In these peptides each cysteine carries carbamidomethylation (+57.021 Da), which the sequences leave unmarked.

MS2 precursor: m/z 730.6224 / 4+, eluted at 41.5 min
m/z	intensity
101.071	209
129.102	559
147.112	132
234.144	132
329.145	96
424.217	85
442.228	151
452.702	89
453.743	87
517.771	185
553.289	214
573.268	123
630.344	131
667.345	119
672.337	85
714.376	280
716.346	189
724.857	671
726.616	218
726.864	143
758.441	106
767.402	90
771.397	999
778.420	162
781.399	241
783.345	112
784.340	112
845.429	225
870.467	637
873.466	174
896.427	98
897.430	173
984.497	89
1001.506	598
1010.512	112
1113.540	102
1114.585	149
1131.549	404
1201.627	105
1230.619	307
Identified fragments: 724.857: b13^2; 129.102: y1-H2O; 1131.549: y10; 1230.619: y11; 781.399: b14^2; 845.429: b15^2; 553.289: b10^2; 101.071: immonium Q; 716.346: b13-NH3^2; 517.771: b9^2; 873.466: y8; 778.420: b7; 442.228: internal ALQE; 234.144: y2; 147.112: y1; 630.344: y6; 667.345: b12^2; 758.441: y7; 1201.627: b11-NH3; 1113.540: y10-H2O; 329.145: internal QEA; 984.497: y9-H2O; 453.743: b8^2
Shortlist:
1) KALQEAHQQALDDLQVEEDKVN(-17.03)SLSK, 70%
Neutral mass: 2918.460 Da

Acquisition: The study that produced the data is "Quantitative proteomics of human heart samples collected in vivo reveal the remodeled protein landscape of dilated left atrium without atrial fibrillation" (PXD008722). Sample: Homo sapiens. Experimental condition: material: right atrium biopsy; clinical group: mitral valve regurgitation; fraction: 3. For digestion, trypsin was used. Acquisition details: instrument Q Exactive, fragmentation HCD.